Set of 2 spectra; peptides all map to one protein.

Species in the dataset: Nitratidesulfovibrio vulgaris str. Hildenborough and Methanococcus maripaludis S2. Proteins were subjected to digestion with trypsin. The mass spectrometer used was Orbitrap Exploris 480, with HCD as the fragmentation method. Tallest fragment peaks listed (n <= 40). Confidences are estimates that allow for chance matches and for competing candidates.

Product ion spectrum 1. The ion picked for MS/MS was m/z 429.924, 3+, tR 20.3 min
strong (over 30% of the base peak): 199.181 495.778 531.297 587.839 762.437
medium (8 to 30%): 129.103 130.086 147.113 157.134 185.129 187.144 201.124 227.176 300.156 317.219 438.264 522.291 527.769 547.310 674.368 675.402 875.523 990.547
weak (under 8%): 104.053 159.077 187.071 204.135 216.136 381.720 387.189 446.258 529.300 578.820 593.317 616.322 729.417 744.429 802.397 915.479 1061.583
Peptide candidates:
- ILADLSKTEGIK (prob. 0.99)
Assignments: 129.103 -> y1-H2O, 130.086 -> y1-NH3, 147.113 -> y1, 157.134 -> internal LA-CO, 159.077 -> internal AD-CO, 185.129 -> internal LA, 187.071 -> internal AD, 199.181 -> a2, 201.124 -> internal LS, 216.136 -> internal SK, 227.176 -> b2, 300.156 -> internal LAD, 317.219 -> y3, 381.720 -> y7^2, 387.189 -> internal ADLS, 438.264 -> y8^2, 446.258 -> y4, 495.778 -> y9^2, 522.291 -> y10-H2O^2, 529.300 -> y5-H2O, 531.297 -> y10^2, 547.310 -> y5, 587.839 -> y11^2, 675.402 -> y6, 744.429 -> y7-H2O, 762.437 -> y7, 875.523 -> y8, 990.547 -> y9, 1061.583 -> y10

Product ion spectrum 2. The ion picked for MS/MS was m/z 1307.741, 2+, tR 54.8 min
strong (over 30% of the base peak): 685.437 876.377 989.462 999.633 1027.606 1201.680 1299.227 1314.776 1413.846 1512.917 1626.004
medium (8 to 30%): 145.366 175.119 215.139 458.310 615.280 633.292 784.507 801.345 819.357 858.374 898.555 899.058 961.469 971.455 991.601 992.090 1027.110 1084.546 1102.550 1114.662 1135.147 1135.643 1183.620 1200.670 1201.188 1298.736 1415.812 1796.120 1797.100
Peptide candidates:
- TLMTDAGEGILVVLSDSKVNLGLIR (prob. 0.90)
Assignments: 175.119 -> y1, 215.139 -> b2, 458.310 -> y4, 615.280 -> b6-H2O, 633.292 -> b6, 685.437 -> y6, 784.507 -> y7, 801.345 -> b8-H2O, 819.357 -> b8, 858.374 -> b9-H2O, 876.377 -> b9, 898.555 -> y17^2, 899.058 -> y17^2 M+1, 961.469 -> a10, 971.455 -> b10-H2O, 989.462 -> b10, 999.633 -> y9, 1027.110 -> y20^2, 1027.606 -> y20^2 M+1, 1084.546 -> b11-H2O, 1102.550 -> b11, 1114.662 -> y10, 1135.147 -> y22^2, 1135.643 -> y22^2 M+1, 1200.670 -> y23^2, 1298.736 -> parent-H2O^2, 1299.227 -> parent-NH3^2, 1314.776 -> y12, 1413.846 -> y13, 1512.917 -> y14, 1626.004 -> y15, 1796.120 -> y17

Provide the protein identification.
Roadblock/LAMTOR2 domain-containing protein (MMP1714, Q6LWJ5, Methanococcus maripaludis).

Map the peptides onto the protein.
ILADLSKTEGIK (5-16), TLMTDAGEGILVVLSDSKVNLGLIR (76-100).

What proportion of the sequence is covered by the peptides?
Covered: 37 of 114 residues = 32%.